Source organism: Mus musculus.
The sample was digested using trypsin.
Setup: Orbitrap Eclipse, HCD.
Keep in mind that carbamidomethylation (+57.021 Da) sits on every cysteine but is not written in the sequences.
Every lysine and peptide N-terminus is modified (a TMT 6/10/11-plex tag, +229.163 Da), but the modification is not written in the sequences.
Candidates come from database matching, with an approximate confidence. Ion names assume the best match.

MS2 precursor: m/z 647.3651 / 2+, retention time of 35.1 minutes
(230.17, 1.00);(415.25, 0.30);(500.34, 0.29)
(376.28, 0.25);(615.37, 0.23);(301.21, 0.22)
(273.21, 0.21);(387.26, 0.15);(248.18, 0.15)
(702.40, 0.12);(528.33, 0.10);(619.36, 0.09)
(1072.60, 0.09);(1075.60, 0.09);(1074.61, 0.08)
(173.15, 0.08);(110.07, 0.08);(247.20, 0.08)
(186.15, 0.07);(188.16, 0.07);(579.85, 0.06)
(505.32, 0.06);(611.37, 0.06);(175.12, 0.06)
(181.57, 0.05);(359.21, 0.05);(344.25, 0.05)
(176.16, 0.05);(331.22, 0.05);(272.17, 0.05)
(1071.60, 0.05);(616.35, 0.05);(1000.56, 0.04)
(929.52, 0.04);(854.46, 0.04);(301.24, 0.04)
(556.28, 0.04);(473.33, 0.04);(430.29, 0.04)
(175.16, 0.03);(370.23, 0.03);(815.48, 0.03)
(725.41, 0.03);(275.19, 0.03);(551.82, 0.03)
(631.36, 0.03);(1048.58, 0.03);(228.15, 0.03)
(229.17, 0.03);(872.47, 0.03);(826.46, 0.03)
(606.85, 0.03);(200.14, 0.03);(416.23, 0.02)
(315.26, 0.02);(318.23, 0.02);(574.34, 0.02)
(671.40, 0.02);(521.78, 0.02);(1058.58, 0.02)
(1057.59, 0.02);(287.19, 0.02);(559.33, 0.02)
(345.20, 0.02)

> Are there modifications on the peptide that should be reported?
Yes. What should be reported: oxidation on M4.

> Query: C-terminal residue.
K, that is, lysine.

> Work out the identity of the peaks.
  376.28 y1 +K
  505.32 y2 +E
  619.36 y3 +N
  301.21 b1 +A
  415.25 b2 +N
  528.33 b3 +I
  702.40 y4-CH4SO
  815.48 y5-CH4SO
  929.52 y6-CH4SO
  611.37 b4-CH4SO
  725.41 b5-CH4SO
  854.46 b6-CH4SO
  273.21 a1
  387.26 a2
  500.34 a3
  615.37 parent-CH4SO++
  230.17 intact tag

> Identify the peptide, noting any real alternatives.
ANIM(+15.99)NEK [98%]

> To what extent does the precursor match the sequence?
The theoretical value, m/z 647.3655, yields a relative error of -0.6 ppm.